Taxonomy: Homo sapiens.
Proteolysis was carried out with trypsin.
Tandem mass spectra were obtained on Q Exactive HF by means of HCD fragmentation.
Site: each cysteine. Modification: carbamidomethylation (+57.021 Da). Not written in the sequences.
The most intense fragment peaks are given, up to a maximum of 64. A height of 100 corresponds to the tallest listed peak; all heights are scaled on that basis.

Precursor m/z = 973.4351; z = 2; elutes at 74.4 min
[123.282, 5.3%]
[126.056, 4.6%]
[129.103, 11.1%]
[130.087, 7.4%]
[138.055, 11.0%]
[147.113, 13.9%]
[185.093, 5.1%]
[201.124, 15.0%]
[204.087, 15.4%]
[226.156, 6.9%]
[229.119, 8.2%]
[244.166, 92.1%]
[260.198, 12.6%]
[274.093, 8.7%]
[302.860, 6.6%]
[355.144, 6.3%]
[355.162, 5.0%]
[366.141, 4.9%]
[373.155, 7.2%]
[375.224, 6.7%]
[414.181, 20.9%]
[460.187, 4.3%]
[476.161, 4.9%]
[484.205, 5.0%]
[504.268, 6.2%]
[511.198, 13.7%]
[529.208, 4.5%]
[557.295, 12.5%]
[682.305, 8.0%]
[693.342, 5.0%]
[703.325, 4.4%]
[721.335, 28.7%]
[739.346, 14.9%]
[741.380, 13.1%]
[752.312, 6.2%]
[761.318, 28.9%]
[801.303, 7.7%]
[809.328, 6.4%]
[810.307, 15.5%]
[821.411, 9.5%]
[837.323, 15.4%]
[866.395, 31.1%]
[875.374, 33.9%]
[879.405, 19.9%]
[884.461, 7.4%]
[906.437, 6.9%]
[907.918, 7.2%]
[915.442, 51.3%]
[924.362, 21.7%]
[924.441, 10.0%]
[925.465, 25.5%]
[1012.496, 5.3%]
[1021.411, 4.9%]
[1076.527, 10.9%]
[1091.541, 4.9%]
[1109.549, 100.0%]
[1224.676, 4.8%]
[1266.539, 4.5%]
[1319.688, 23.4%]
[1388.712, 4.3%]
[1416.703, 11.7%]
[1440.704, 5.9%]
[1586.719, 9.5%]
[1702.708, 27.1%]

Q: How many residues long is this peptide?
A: 19 residues long.

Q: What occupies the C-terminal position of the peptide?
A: It is lysine (K).

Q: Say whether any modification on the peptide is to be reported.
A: Yes, the peptide carries phosphorylation on S6.

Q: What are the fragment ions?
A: 147.113 y1, 244.166 y2, 557.295 y5, 741.380 y7, 925.465 y9, 1012.496 y10, 1109.549 y11, 1319.688 y13, 879.405 y17(2+), 907.918 y18(2+), 373.155 b4, 460.187 b5, 837.323 b8, 1021.411 b10, 1702.708 b17, 129.103 y1-18, 130.087 y1-17, 226.156 y2-18, 1091.541 y11-18, 1388.712 y14-98, 355.144 b4-18, 529.208 b6-98, 739.346 b8-98, 809.328 a8, 924.441 p-98(2+), 185.093 int PS

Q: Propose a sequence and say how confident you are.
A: MGPSSS[Phospho]PIPSPSPSPTDPK, very strong

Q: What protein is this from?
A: Protein kinase C gamma type (PRKCG, P05129), residues 317 to 335.

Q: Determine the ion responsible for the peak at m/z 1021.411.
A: Ion: b10. m/z: 1021.411. Corresponds to the first 10 residues (MGPSSSPIPS), charge 1+.